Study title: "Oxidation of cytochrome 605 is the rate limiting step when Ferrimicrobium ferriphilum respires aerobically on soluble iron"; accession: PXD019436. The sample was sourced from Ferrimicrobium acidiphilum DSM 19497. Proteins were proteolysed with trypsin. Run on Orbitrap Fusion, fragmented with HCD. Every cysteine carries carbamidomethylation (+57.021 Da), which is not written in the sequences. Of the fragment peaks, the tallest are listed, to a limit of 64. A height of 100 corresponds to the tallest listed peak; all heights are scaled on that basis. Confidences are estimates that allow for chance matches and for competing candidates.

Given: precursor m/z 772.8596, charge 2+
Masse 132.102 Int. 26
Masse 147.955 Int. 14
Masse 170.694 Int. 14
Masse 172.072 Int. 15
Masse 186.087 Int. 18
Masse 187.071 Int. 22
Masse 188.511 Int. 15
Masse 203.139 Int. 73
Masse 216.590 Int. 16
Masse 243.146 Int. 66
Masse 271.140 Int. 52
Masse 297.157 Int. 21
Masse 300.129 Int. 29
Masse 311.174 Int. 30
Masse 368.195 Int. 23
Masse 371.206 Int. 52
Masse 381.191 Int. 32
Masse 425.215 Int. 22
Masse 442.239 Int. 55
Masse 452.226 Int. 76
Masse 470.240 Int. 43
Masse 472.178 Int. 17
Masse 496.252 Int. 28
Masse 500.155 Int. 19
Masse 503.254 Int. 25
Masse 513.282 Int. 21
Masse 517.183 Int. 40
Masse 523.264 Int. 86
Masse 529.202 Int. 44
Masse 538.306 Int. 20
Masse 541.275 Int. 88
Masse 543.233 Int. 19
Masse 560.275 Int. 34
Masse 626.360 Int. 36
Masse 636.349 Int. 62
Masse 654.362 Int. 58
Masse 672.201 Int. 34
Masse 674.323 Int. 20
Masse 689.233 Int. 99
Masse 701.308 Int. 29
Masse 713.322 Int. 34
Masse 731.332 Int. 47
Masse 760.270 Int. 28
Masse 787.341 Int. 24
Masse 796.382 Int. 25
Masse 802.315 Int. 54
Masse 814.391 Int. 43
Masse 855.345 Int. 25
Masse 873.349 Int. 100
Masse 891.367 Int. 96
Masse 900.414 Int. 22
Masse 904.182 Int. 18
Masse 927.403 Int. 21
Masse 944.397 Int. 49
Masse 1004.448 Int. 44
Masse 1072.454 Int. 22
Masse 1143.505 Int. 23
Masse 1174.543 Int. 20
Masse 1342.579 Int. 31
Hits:
- GGGVGAAALCGGGGQGDAL 99%
Modified residues: only the fixed ones; Monoisotopic mass: 1543.7049 Da; From protein: Probable acetyl-CoA acetyltransferase (FEAC_16510, A0A0D8FTW0); Peptide ends: one end was not made by the enzyme
Fragment ions:
132.102 y_1
172.072 b_3
186.087 internal GQ
187.071 internal DA
203.139 y_2
243.146 a_4
271.140 b_4
300.129 internal GGGQ
381.191 b_6-18
442.239 a_7
452.226 b_7-18
470.240 b_7
503.254 y_5
513.282 a_8
523.264 b_8-18
541.275 b_8
543.233 y_6-17
560.275 y_6
626.360 a_9
636.349 b_9-18
654.362 b_9
674.323 y_8
713.322 y_9-18
731.332 y_9
796.382 b_10-18
814.391 b_10
873.349 y_10-18
891.367 y_10
1004.448 y_11
1342.579 b_17